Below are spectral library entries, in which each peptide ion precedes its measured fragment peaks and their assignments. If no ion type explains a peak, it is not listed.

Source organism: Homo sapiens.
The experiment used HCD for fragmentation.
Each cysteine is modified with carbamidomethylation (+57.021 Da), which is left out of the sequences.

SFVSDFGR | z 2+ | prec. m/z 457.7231
120.081,13 <immonium F>
158.093,2 <y_1-NH3>
159.113,1 <int VS-CO>
169.097,2 <int VS-H2O>
175.119,6 <y_1>
187.108,3 <int VS>
207.113,100 <a_2>
232.141,2 <y_2>
235.108,41 <b_2>
334.177,4 <b_3>
362.182,2 <y_3-NH3>
379.210,33 <y_3>
494.237,10 <y_4>
563.258,1 <y_5-H2O>
581.269,51 <y_5>
662.324,2 <y_6-H2O>
680.338,57 <y_6>
Confidence: very strong

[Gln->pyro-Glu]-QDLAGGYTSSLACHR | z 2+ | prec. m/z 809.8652
101.071,21 <immonium Q>
110.071,28 <immonium H>
129.066,7 <int AG>
136.075,45 <immonium Y>
173.128,17 <int SL-CO>
175.118,48 <y_1>
201.122,16 <int SL>
265.118,8 <int YT>
278.113,8 <int GGY>
312.153,19 <a_3>
312.179,14 <y_2>
322.139,10 <b_3-H2O>
340.149,70 <b_3>
379.160,12 <int GGYT>
383.191,15 <a_4>
411.186,46 <b_4>
450.196,12 <b_5-H2O>
466.221,10 <y_8++>
468.207,55 <b_5>
472.207,37 <y_3>
497.237,12 <a_6>
507.219,10 <b_6-H2O>
525.228,68 <b_6>
543.243,51 <y_4>
547.751,10 <y_9++>
604.775,26 <y_11++>
640.294,11 <y_12++>
656.330,30 <y_5>
688.291,12 <b_7>
743.358,50 <y_6>
789.336,10 <b_8>
801.359,11 <precursor-NH3++>
830.391,91 <y_7>
931.438,100 <y_8>
1094.502,28 <y_9>
1151.515,27 <y_10>
1208.544,47 <y_11>
Confidence: very strong